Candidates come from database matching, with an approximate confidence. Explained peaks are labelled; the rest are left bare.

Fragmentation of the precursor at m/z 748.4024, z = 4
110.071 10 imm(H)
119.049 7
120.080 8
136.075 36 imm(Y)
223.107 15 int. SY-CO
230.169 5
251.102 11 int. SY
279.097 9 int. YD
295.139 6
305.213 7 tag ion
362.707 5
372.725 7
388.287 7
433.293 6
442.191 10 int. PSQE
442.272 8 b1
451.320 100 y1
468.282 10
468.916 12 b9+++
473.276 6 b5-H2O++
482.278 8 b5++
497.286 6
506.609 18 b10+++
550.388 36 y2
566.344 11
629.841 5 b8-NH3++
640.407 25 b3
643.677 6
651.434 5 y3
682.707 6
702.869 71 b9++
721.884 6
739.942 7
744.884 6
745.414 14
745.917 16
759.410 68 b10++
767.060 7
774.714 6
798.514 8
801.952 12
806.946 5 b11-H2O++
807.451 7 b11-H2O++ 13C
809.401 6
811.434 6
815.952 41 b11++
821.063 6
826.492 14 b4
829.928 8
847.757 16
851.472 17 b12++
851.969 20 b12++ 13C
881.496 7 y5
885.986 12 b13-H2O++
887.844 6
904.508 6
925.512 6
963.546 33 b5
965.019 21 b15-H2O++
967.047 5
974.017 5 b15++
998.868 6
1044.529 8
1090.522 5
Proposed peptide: [+304.2071]-HVVWHPSQELLASASYDDTVK[+304.2071]
Probability: 99%
Could also be: nothing close
Theoretical neutral mass: 2989.5795 Da
Explained intensity: 71%
Bonds covered: 13 of 20
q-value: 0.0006
Protein match: Probable cytosolic iron-sulfur protein assembly protein CIAO1 (CIAO1, O76071)
Protein's organism: Homo sapiens

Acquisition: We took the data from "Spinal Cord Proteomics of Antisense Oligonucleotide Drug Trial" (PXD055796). Organism of origin: Homo sapiens. The proteins underwent trypsin digestion. Acquisition: HCD on Orbitrap Astral.